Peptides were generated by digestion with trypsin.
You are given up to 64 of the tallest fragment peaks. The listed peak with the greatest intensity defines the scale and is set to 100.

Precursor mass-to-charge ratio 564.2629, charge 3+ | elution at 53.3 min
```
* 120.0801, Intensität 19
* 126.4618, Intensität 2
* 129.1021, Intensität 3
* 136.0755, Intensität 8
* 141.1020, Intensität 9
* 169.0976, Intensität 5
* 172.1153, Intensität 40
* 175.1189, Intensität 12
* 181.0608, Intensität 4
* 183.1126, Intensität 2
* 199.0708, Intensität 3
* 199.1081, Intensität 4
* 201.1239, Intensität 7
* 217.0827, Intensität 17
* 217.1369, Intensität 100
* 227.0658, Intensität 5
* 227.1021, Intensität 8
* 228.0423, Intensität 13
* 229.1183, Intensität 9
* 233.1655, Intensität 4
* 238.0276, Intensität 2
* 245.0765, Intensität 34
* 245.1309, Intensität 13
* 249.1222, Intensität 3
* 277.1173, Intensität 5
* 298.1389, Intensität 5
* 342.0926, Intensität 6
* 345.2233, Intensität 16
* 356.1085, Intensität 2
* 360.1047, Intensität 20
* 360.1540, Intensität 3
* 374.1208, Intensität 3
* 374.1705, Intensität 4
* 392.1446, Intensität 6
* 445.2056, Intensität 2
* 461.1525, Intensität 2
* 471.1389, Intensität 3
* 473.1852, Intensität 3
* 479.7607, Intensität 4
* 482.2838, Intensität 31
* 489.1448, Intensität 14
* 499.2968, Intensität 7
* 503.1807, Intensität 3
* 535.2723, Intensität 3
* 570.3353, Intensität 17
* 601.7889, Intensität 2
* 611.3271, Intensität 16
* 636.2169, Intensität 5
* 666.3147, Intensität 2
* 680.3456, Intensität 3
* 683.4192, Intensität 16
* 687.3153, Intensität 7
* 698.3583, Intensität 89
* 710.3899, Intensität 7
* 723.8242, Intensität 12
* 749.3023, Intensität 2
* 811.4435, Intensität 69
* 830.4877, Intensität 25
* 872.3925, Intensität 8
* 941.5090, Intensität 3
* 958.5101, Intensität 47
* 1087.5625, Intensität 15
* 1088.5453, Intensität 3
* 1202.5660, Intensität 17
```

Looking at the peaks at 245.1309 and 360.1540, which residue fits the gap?
Taking the difference yields 115.0231, in agreement with aspartate (D), residue mass 115.0269.

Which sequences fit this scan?
MLDEDEFLSEHGIR
Est. probability: 0.99

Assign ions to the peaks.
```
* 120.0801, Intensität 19 [imm(F)]
* 126.4618, Intensität 2 [?]
* 129.1021, Intensität 3 [?]
* 136.0755, Intensität 8 [?]
* 141.1020, Intensität 9 [?]
* 169.0976, Intensität 5 [?]
* 172.1153, Intensität 40 [?]
* 175.1189, Intensität 12 [y1]
* 181.0608, Intensität 4 [?]
* 183.1126, Intensität 2 [int LS-H2O]
* 199.0708, Intensität 3 [int SE-H2O]
* 199.1081, Intensität 4 [?]
* 201.1239, Intensität 7 [int LS]
* 217.0827, Intensität 17 [int SE]
* 217.1369, Intensität 100 [a2]
* 227.0658, Intensität 5 [int DE-H2O]
* 227.1021, Intensität 8 [?]
* 228.0423, Intensität 13 [?]
* 229.1183, Intensität 9 [int LD]
* 233.1655, Intensität 4 [?]
* 238.0276, Intensität 2 [?]
* 245.0765, Intensität 34 [int DE]
* 245.1309, Intensität 13 [b2]
* 249.1222, Intensität 3 [int EF-CO]
* 277.1173, Intensität 5 [int EF]
* 298.1389, Intensität 5 [?]
* 342.0926, Intensität 6 [int DED-H2O]
* 345.2233, Intensität 16 [y3]
* 356.1085, Intensität 2 [int EDE-H2O]
* 360.1047, Intensität 20 [int DED]
* 360.1540, Intensität 3 [b3]
* 374.1208, Intensität 3 [int EDE]
* 374.1705, Intensität 4 [?]
* 392.1446, Intensität 6 [int DEF]
* 445.2056, Intensität 2 [?]
* 461.1525, Intensität 2 [?]
* 471.1389, Intensität 3 [?]
* 473.1852, Intensität 3 [int LDED]
* 479.7607, Intensität 4 [y8²⁺]
* 482.2838, Intensität 31 [y4]
* 489.1448, Intensität 14 [int DEDE]
* 499.2968, Intensität 7 [?]
* 503.1807, Intensität 3 [?]
* 535.2723, Intensität 3 [y9-H2O²⁺]
* 570.3353, Intensität 17 [?]
* 601.7889, Intensität 2 [y10²⁺]
* 611.3271, Intensität 16 [y5]
* 636.2169, Intensität 5 [?]
* 666.3147, Intensität 2 [y11²⁺]
* 680.3456, Intensität 3 [y6-H2O]
* 683.4192, Intensität 16 [?]
* 687.3153, Intensität 7 [?]
* 698.3583, Intensität 89 [y6]
* 710.3899, Intensität 7 [?]
* 723.8242, Intensität 12 [y12²⁺]
* 749.3023, Intensität 2 [?]
* 811.4435, Intensität 69 [y7]
* 830.4877, Intensität 25 [?]
* 872.3925, Intensität 8 [?]
* 941.5090, Intensität 3 [?]
* 958.5101, Intensität 47 [y8]
* 1087.5625, Intensität 15 [y9]
* 1088.5453, Intensität 3 [?]
* 1202.5660, Intensität 17 [y10]
```
Apparently also in the isolation window: APEFLALNPR (2+, m/z 564.31): b2 169.0976, b3 298.1389, b4 445.2056, y4 499.2968, y5 570.3353, y6 683.4192, y7 830.4877